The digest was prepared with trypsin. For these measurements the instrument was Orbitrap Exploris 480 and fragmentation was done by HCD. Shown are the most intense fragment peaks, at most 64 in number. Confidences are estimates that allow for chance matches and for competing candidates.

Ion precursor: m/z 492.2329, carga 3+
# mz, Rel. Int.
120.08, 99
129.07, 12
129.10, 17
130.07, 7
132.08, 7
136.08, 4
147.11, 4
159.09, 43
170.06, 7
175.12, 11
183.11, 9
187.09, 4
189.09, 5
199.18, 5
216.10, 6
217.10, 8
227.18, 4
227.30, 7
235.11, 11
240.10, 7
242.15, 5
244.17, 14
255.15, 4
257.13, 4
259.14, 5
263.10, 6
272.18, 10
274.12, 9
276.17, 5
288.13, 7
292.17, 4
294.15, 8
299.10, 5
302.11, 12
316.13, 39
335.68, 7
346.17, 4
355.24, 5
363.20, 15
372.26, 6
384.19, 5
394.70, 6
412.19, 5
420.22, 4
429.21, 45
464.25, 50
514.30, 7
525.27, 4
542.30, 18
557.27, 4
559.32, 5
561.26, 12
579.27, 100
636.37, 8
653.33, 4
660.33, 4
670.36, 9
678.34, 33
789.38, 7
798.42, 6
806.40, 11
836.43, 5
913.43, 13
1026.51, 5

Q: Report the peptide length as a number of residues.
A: A total of 11 residues.

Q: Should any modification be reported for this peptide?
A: Yes, as follows: methylthio (MMTS) blocking on C5.

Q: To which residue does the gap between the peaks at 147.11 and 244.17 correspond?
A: Observed difference: 97.06. Matching residue: proline (P). Residue mass: 97.05.

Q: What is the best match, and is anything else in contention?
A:
1) FDWLC[Methylthio]QTYKPK, probability 99%

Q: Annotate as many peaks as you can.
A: 147.11 = y1 +K, 244.17 = y2 +P, 372.26 = y3 +K, 636.37 = y5 +TY, 913.43 = y7 +C[Methylthio]Q, 1026.51 = y8 +L, 263.10 = b2 +FD, 129.10 = y1-18, 355.24 = y3-17, 235.11 = a2, 120.08 = imm F, 136.08 = imm Y, 159.09 = imm W

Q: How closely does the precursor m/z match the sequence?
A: Since the calculated m/z is 492.2334, the error works out to -1.1 ppm.

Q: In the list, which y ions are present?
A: y1, y2, y3, y5, y7 and y8.

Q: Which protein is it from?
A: Obg-like ATPase 1 (YchF1, Q9SA73), residues 73 to 83.

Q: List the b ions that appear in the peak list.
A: b2.